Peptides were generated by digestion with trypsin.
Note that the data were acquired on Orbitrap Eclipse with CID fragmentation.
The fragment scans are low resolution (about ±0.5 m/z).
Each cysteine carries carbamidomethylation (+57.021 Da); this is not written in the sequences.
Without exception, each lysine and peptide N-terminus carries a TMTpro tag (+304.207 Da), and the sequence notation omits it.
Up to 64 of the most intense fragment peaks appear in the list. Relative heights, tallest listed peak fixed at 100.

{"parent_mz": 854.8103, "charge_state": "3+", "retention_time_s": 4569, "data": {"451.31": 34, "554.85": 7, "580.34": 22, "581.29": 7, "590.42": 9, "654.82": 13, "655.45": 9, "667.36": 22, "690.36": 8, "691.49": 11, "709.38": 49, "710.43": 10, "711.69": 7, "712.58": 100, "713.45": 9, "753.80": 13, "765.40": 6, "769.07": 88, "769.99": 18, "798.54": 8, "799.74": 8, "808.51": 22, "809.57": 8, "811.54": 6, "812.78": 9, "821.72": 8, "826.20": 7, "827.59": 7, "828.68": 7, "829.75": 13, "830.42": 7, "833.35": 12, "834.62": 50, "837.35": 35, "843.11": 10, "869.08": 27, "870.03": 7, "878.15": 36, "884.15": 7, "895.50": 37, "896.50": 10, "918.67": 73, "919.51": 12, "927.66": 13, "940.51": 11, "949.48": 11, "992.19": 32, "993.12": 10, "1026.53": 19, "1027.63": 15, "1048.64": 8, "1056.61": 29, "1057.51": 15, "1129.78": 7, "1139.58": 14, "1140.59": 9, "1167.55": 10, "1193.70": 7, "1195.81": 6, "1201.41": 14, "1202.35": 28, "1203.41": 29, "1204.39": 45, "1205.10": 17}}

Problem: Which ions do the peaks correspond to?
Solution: 451.31 [y1], 554.85 [b4++], 580.34 [y2], 581.29 [y2 isotope], 590.42 [b5++], 654.82 [b6++], 709.38 [y3], 710.43 [y3 isotope], 712.58 [b7++], 769.07 [b8++], 808.51 [y4], 809.57 [y4 isotope], 834.62 [b9++], 869.08 [b10-H2O++], 878.15 [b10++], 895.50 [y5], 896.50 [y5 isotope], 918.67 [b11-H2O++], 927.66 [b11++], 992.19 [b12++], 1026.53 [y6], 1027.63 [y6 isotope], 1139.58 [y7], 1140.59 [y7 isotope]

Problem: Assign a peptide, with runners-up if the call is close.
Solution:
- EKELAEDIMSVEEK	0.99

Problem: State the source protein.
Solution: Tetratricopeptide repeat protein 19, mitochondrial (TTC19, Q6DKK2), residues 216 to 229.

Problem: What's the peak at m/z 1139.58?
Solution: At m/z 1139.58: y7, corresponding to the last 7 residues (IMSVEEK), charge 1+.